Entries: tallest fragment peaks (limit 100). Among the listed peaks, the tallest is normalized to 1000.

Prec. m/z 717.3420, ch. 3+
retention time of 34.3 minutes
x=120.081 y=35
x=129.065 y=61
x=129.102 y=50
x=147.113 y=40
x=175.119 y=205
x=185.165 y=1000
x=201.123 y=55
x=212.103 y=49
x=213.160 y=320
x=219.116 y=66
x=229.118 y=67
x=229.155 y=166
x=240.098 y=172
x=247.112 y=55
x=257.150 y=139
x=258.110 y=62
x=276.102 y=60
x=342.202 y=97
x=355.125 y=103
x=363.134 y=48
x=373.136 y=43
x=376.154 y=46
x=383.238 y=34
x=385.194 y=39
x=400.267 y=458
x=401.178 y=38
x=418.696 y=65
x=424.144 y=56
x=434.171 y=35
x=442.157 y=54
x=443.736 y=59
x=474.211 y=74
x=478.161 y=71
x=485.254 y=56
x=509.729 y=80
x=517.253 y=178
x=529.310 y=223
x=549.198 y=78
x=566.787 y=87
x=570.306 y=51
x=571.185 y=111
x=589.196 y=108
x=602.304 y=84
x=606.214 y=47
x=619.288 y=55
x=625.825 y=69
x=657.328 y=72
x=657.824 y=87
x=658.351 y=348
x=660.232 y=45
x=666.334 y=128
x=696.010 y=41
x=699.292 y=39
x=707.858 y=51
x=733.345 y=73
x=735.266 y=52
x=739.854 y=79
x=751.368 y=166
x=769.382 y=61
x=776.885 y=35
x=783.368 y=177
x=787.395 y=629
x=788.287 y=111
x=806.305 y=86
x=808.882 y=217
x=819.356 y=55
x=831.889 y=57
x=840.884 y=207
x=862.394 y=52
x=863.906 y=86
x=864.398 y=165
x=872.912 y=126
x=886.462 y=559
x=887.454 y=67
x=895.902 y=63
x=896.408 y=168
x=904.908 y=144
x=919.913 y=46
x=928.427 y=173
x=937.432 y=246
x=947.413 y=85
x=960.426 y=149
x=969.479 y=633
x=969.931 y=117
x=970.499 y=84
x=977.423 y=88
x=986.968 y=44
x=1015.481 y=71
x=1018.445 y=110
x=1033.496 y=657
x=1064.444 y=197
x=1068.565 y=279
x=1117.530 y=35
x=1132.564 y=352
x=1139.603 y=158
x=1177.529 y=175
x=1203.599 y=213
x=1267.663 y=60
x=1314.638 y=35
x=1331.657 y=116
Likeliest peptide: LVEQDSM[Oxidation]QAVM[Oxidation]VEEEPKR (confidence 0.99)
Elemental formula: C88H148N24O34S2
Share of listed intensity explained: 69%
Backbone bonds with an ion: 15 of 17
Protein: Septum site-determining protein minD chloroplastic (KIW84_012691, A0A9D5GWZ4)
Location: 312-329
Precursor neutral mass: 2149.004 Da
Residues the ladder does not order: L1-V2, P16-K17
Matched peaks:
- y1, 175.119
- a2, 185.165
- VE-CO internal, 201.123
- b2, 213.160
- VM[Oxidation]-CO internal, 219.116
- VE internal, 229.118
- EQ-H2O internal, 240.098
- VM[Oxidation] internal, 247.112
- EQ internal, 258.110
- M[Oxidation]Q internal, 276.102
- b3, 342.202
- EQD-H2O internal, 355.125
- SM[Oxidation]Q internal, 363.134
- EQD internal, 373.136
- M[Oxidation]VE internal, 376.154
- y3-NH3, 383.238
- y6-H2O 2+, 385.194
- y3, 400.267
- SM[Oxidation]QA internal, 434.171
- y7 2+, 443.736
- QDSM[Oxidation] internal, 478.161
- y8-CH4SO 2+, 485.254
- y8 2+, 517.253
- y4, 529.310
- y9 2+, 566.787
- y10-CH4SO 2+, 570.306
- y10 2+, 602.304
- y11-H2O 2+, 657.328
- y11-NH3 2+, 657.824
- y5, 658.351
- y11 2+, 666.334
- prec-CH4SO 3+, 696.010
- y12-CH4SO 2+, 707.858
- y12 2+, 739.854
- y13-CH4SO 2+, 751.368
- y6-H2O, 769.382
- y13 2+, 783.368
- y6, 787.395
- y14-CH4SO 2+, 808.882
- b7, 819.356
- y14 2+, 840.884
- y15-CH4SO 2+, 872.912
- y7, 886.462
- y15-H2O 2+, 895.902
- y15 2+, 904.908
- b8, 947.413
- y16-H2O 2+, 960.426
- y8-H2O, 1015.481
- b9, 1018.445
- y8, 1033.496
- y9-CH4SO, 1068.565
- b10, 1117.530
- y9, 1132.564
- y10-CH4SO, 1139.603
- y10, 1203.599
- y11-CH4SO, 1267.663
- y11-NH3, 1314.638
- y11, 1331.657

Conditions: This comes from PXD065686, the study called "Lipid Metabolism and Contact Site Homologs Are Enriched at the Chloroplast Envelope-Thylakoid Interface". Sample organism: Lathyrus oleraceus. The digest was prepared with trypsin. Instrument for these spectra: Orbitrap Eclipse.